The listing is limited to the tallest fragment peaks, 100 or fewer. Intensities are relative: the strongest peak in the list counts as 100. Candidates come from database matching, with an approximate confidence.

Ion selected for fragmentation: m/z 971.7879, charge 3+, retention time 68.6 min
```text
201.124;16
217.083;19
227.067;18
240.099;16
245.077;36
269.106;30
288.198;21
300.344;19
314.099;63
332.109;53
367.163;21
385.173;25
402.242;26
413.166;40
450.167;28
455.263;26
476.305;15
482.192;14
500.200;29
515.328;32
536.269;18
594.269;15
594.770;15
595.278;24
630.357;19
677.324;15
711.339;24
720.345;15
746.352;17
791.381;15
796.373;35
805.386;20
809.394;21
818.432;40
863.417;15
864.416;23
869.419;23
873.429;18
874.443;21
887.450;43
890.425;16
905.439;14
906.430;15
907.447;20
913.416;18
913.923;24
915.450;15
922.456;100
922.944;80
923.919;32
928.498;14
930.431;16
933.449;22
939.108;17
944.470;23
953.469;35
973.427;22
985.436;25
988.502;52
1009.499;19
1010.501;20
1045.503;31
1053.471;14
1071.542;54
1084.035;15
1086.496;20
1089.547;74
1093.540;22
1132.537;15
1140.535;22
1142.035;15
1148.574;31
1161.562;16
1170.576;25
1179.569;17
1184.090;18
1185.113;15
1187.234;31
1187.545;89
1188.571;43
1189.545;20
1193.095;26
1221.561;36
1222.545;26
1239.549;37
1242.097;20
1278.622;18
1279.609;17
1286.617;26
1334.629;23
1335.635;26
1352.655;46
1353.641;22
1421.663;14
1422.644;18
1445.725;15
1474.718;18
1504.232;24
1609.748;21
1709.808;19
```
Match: EDSVSLNGNHSVLSSTVTTS(+79.97)STDLNHK(+4.03)
Probability correct: 0.80
Alternative assignments: EDSVSLNGNHSVLSSTVTTSS(+79.97)TDLNHK(+4.03), probability 0.10; EDSVSLNGNHSVLSSTVTTSST(+79.97)DLNHK(+4.03), probability 0.05
The peaks do not settle the modification site.
Protein match: Transcription factor 12 (TCF12, Q99081); Taxon: Homo sapiens
Interpreted peaks under the best match:
* 201.124 = SL internal
* 217.083 = a2
* 227.067 = b2-18
* 245.077 = b2
* 288.198 = y2
* 314.099 = b3-18
* 332.109 = b3
* 402.242 = y3
* 413.166 = b4-18
* 500.200 = b5-18
* 515.328 = y4
* 594.269 = y10^2
* 594.770 = y10^2 13C
* 630.357 = y5
* 711.339 = b14-18^2
* 720.345 = b14^2
* 805.386 = b16-18^2
* 818.432 = y7
* 887.450 = y8-98
* 905.439 = b18-18^2
* 922.456 = y17-17^2
* 985.436 = y8
* 988.502 = y9-98
* 1053.471 = b10
* 1086.496 = y9
* 1089.547 = y10-98
* 1093.540 = b22-98^2
* 1142.035 = y21^2
* 1187.545 = y10
* 1193.095 = y23-98^2
* 1221.561 = b12-18
* 1222.545 = b12-17
* 1239.549 = b12
* 1242.097 = y23^2
* 1286.617 = y11
* 1334.629 = b13-18
* 1335.635 = b13-17
* 1352.655 = b13
* 1421.663 = b14-18
* 1422.644 = b14-17
* 1609.748 = b16-18
* 1709.808 = b17-17

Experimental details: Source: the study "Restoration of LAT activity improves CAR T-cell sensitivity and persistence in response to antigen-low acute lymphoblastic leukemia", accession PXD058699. The sample material stems from Homo sapiens. Sample details: strain: Jurkat (CD22BBz CAR clone) co-incubated with NALM6; material: cells; time: 15 min co-incubation; extract: phosphopeptides (TiO2 and Fe-NTA enrichment); fraction: high pH fraction 11. enzyme=trypsin. Fragmentation was carried out by HCD, with Q Exactive HF-X as the instrument.